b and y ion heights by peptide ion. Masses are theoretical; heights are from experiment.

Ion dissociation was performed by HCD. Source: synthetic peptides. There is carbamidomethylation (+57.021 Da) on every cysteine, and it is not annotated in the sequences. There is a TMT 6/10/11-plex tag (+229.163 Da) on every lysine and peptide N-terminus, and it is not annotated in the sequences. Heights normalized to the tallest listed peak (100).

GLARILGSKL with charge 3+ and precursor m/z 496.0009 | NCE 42
132.102 4 y1
287.192 15 b1
314.211 50 b4²⁺
370.753 4 b5²⁺
400.276 50 b2
427.295 4 b6²⁺
455.805 4 b7²⁺
471.313 40 b3
489.360 21 y2
499.321 5 b8²⁺
543.863 5 y8²⁺
576.392 23 y3
627.414 2 b4
633.413 100 y4
746.497 36 y5
859.581 14 y6
910.604 2 b7
997.636 5 b8

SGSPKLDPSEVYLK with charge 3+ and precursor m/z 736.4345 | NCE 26
376.276 3 y1
489.360 2 y2
514.829 2 b6²⁺
572.342 100 b7²⁺
652.423 3 y3
728.906 3 b10²⁺
751.492 2 y4
778.440 3 b11²⁺
859.972 2 b12²⁺
874.024 1 y11²⁺
916.514 1 b13²⁺
1064.619 29 y7

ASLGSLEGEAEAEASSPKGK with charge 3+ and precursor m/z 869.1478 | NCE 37
301.207 62 b1
376.276 29 y1
388.239 67 b2
433.297 42 y2
444.308 100 y4²⁺
487.824 54 y5²⁺
501.323 46 b3
531.340 46 y6²⁺
558.345 42 b4
566.858 75 y7²⁺
631.379 21 y8²⁺
645.377 67 b5
666.898 42 y9²⁺
731.419 17 y10²⁺
758.461 54 b6
766.938 25 y11²⁺
790.555 8 y3
831.459 4 y12²⁺
859.970 25 y13²⁺
887.504 33 b7
887.608 50 y4
924.491 12 y14²⁺
944.525 25 b8
974.640 29 y5
981.033 8 y15²⁺
1053.060 12 y17²⁺
1061.672 33 y6
1073.568 38 b9
1087.073 4 b18²⁺
1132.709 29 y7
1144.605 17 b10
1153.118 8 y19²⁺
1261.752 12 y8
1273.647 17 b11
1332.789 12 y9
1344.684 8 b12
1473.727 8 b13

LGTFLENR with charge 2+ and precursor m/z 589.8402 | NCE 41
175.119 77 y1
289.162 94 y2
343.254 35 b1
390.206 2 y6²⁺
400.276 22 b2
418.204 6 y3
501.323 68 b3
531.289 8 y4
648.392 100 b4
678.357 9 y5
761.476 36 b5
779.405 5 y6
836.426 35 y7
890.518 21 b6

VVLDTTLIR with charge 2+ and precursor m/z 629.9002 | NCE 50
175.119 100 y1
288.203 14 y2
329.239 76 b1
401.287 7 y3
428.307 69 b2
502.335 4 y4
541.391 28 b3
603.382 38 y5
656.418 67 b4
718.409 4 y6
757.466 17 b5
831.493 4 y7
858.513 5 b6
930.562 4 y8

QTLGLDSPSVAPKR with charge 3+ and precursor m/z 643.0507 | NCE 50
175.119 93 y1
315.218 10 y3²⁺
358.229 100 b1
400.271 5 y5²⁺
459.276 96 b2
492.314 9 y7²⁺
572.361 45 b3
629.382 89 b4
700.467 15 y4
742.466 15 b5
799.535 7 y5
857.493 48 b6
886.567 13 y6
944.525 13 b7
983.620 14 y7
1070.652 16 y8